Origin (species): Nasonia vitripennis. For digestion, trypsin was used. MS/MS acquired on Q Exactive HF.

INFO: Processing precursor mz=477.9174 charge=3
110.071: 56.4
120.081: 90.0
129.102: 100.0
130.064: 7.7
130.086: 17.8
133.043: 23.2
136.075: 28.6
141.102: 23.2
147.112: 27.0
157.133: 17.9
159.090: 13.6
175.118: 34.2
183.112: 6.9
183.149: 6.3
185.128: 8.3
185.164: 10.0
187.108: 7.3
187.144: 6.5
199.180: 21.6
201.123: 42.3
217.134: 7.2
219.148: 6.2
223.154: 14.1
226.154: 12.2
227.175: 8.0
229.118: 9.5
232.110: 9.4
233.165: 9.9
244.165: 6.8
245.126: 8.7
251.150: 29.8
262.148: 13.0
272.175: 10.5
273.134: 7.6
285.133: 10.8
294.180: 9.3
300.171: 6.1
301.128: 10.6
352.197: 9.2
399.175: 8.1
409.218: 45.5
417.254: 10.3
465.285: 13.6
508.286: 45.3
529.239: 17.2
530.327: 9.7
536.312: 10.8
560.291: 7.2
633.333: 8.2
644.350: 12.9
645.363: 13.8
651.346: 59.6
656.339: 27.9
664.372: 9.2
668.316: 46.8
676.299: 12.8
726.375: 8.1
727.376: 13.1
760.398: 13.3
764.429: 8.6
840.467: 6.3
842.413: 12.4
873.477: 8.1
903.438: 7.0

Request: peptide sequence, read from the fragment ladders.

Charge 3+ and m/z 477.9174 put the neutral mass of the precursor at 1430.730 Da.

y ladder, starting at 19.018 for water plus a proton, read from the C-terminus:
y1 175.118: +156.100 = R
y2 262.148: +87.030 = S
y3 409.218: +147.070 = F
y4 508.286: +99.068 = V
y5 668.316: +160.030 = C(+57.02)
Gap between the last y ion and the whole peptide (MH+): 763.42 = a gap that this step does not resolve

b ladder, starting at 1.007 for a proton, read from the N-terminus:
b2 251.150: +250.143 = a gap that could be H + L/I
b3 352.197: +101.047 = T
b4 465.285: +113.088 = L/I
b5 536.312: +71.027 = A
b6 651.346: +115.034 = D
b7 764.429: +113.083 = L/I

Reading, N- to C-terminus: [250.143 Da]TLADLC(cam)VFSR (unresolved stretches are given as masses). Each L may be isoleucine.

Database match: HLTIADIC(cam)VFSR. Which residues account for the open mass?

HL weighs 250.143, for the gap of 250.143.
Peptide mass: 1430.734 Da (calculated).

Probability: 99%
Ions assigned: imm H (110.071); imm F (120.081); imm C(cam) (133.043); internal-IA-28 (157.133); y1 (175.118); internal-IA (185.128); internal-DI-28 (201.123); a2 (223.154); internal-DI (229.118); y2-17 (245.126); b2 (251.150); y2 (262.148); b3 (352.197); y3 (409.218); b4 (465.285); y4 (508.286); b5 (536.312); b6-18 (633.333); b6 (651.346); y5 (668.316); b7 (764.429)